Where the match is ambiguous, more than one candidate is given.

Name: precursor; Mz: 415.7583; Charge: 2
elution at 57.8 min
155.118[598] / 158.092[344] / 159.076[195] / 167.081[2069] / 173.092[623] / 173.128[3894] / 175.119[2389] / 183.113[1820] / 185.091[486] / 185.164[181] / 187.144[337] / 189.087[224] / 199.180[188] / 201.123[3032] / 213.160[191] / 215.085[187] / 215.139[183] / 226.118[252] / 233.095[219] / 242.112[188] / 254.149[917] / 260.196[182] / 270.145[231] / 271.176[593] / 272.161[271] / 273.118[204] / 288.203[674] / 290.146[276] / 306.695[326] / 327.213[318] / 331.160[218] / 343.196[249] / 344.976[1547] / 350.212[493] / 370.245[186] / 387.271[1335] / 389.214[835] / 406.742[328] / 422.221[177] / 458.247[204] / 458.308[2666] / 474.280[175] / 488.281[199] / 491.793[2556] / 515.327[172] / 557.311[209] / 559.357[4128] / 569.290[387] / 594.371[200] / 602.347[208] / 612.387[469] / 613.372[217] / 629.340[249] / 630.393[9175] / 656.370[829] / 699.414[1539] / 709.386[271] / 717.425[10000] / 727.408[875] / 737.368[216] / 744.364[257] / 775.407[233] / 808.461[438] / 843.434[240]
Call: LSATAVLR (almost certain, 99%)
PTMs: none | Molecular formula: C36H67N11O11 | Monoisotopic mass: 829.5022 Da | Precursor mass error: -0.1 ppm | Intensity explained: 73% | Bond coverage: 7 of 7 | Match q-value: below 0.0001 | From protein: DNA-directed RNA polymerase subunit beta (rpoB, O67762) | Precursor neutral mass: 829.502 Da
Peak labels: 158.092 -> y1-NH3; 159.076 -> int(SA); 173.092 -> int(AT); 173.128 -> a2; 175.119 -> y1; 183.113 -> b2-H2O; 185.164 -> int(VL-CO); 201.123 -> b2; 213.160 -> int(VL); 254.149 -> b3-H2O; 271.176 -> y2-NH3; 272.161 -> b3; 288.203 -> y2; 306.695 -> y6-H2O++; 331.160 -> int(SATA); 343.196 -> int(ATAV); 350.212 -> y7-H2O++; 370.245 -> y3-NH3; 387.271 -> y3; 458.308 -> y4; 559.357 -> y5; 612.387 -> y6-H2O; 613.372 -> y6-NH3; 630.393 -> y6; 699.414 -> y7-H2O; 717.425 -> y7

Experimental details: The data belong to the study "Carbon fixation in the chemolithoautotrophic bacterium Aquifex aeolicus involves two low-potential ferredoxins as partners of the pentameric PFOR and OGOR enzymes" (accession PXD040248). Biological source: Aquifex aeolicus. Experimental condition: strain: VF5; material: cells; medium: SME mineral medium with thiosulfate under H2/CO2; time: late exponential phase; extract: total protein extract (5% SDS), S-Trap digestion. The digesting enzyme was trypsin. Fragmentation by HCD; spectra measured on Q Exactive.